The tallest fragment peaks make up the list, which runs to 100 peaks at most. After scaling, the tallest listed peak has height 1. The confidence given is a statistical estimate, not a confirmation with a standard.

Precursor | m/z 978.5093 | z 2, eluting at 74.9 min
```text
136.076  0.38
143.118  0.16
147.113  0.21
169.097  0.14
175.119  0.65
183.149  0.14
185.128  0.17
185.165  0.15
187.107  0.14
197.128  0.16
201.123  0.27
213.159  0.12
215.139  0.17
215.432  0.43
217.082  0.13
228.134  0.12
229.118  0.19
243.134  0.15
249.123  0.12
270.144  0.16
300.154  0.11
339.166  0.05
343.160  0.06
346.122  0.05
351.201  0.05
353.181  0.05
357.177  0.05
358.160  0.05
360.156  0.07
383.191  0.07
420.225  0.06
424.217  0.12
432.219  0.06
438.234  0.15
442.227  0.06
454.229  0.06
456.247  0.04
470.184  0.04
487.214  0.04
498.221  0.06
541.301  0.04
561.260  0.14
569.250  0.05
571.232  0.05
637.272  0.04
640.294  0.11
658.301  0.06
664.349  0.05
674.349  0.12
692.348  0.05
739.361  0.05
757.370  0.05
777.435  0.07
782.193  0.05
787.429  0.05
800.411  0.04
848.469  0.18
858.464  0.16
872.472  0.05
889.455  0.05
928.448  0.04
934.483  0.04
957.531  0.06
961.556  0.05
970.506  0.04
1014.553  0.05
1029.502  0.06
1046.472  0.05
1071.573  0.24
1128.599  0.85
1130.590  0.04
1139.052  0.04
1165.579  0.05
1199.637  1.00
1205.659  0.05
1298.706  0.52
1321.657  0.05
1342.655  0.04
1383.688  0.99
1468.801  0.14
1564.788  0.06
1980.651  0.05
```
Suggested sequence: AASEEGLVAGGGVALIQ[Deamidated]AADR
Match confidence: 0.99
Elemental formula: C82H138N24O31
Calculated mass: 1954.9960 Da
Mass error: +4.1 ppm
Intensity explained: 40%
Measured neutral mass: 1955.004 Da
Marked peaks: y1 = 175.119, int VAG = 228.134, int EGL = 300.154, int SEE = 346.122, y4 = 432.219, b5-H2O = 470.184, y5 = 561.260, b7-H2O = 640.294, b7 = 658.301, y6 = 674.349, b8-H2O = 739.361, b8 = 757.370, y7 = 787.429, y8 = 858.464, y9 = 957.531, y10 = 1014.553, y11 = 1071.573, y12 = 1128.599, y13 = 1199.637, y14 = 1298.706, y16 = 1468.801

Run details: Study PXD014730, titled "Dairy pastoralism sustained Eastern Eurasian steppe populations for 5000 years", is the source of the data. Sample details: organism: Homo sapiens (ancient); material: dental calculus; extract: demineralized, SP3 protein extraction. Enzymatic digestion was performed using trypsin. Mass spectrometer: Q Exactive.